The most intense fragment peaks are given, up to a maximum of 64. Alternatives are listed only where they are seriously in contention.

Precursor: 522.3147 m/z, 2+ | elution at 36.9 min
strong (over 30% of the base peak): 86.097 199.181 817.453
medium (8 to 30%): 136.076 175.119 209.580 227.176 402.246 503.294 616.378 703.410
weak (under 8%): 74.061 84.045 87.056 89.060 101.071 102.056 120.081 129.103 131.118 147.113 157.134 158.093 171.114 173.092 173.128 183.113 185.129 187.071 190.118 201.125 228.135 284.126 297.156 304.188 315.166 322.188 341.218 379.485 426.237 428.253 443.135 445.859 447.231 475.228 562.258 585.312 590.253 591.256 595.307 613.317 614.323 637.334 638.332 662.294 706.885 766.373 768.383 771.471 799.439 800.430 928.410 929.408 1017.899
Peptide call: LLNSITGAVR
Confidence in the match: 0.99
Elemental formula: C45H82N14O14 | Theoretical neutral mass: 1042.6135 Da | Error: +1.3 ppm | Share of listed intensity explained: 73% | Backbone bonds with an ion: 6 of 9 | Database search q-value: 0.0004 | Protein's organism: Synechocystis sp. | Precursor neutral mass: 1042.615 Da
Assigned peaks: 74.061 imm. T, 86.097 imm. L/I, 87.056 imm. N, 158.093 y1-NH3, 171.114 int(AV), 173.128 int(SI-CO), 175.119 y1, 183.113 int(SI-H2O), 199.181 a2, 201.125 int(SI), 227.176 b2, 228.135 int(LN), 297.156 int(LNS-H2O), 315.166 int(LNS), 341.218 b3, 402.246 y4, 428.253 b4, 503.294 y5, 616.378 y6, 703.410 y7, 799.439 y8-H2O, 800.430 y8-NH3, 817.453 y8

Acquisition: The sample comes from Synechocystis sp. PCC 6803 substr. GT-I. Experimental condition: strain: PCC 6803 substrain GT-I; material: cells; medium: BG-11; setting: turbidostat photobioreactor, artificial day-night light regime, 7% CO2. Cleaved with trypsin. Instrument = Q Exactive HF; fragmentation = HCD.